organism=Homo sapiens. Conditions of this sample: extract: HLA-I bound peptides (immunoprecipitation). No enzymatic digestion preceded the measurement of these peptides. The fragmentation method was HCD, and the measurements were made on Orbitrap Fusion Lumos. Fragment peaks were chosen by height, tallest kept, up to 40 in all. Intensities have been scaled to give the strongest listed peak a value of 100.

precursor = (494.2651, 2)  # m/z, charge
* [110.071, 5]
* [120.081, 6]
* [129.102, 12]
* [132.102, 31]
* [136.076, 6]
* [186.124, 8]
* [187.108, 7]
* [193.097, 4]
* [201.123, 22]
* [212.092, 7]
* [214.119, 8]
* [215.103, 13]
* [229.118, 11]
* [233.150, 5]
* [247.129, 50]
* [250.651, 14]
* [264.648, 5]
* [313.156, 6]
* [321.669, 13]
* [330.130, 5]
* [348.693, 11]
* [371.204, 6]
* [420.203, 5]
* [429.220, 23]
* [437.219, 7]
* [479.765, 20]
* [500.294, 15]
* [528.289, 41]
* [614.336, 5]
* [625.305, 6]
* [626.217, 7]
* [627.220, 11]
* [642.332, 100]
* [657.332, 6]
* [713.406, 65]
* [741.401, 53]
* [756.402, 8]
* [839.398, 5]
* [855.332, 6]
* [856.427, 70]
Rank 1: ARSNVNVDL
Reliability: 99%
Modified residues: none; Calculated mass: 986.5145 Da; Cleavages seen: 5 of 8; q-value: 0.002; Protein match: Rho GTPase-activating protein 35 (ARHGAP35, Q9NRY4); Location: 230-238; Organism: Homo sapiens; Measured neutral mass: 986.516 Da; Residues the ladder does not order: A1-N4
Fragment annotation: 132.10 is y1, 186.12 is int(NV-28), 187.11 is int(VD-28), 214.12 is int(NV), 215.10 is int(VD), 229.12 is y2-18, 247.13 is y2, 264.65 is b5(2+), 313.16 is b6-17(2+), 321.67 is b6(2+), 371.20 is b7(2+), 420.20 is b8-17(2+), 429.22 is b4, 500.29 is a5, 528.29 is b5, 614.34 is a6, 625.31 is b6-17, 642.33 is b6, 713.41 is a7, 741.40 is b7, 839.40 is b8-17, 856.43 is b8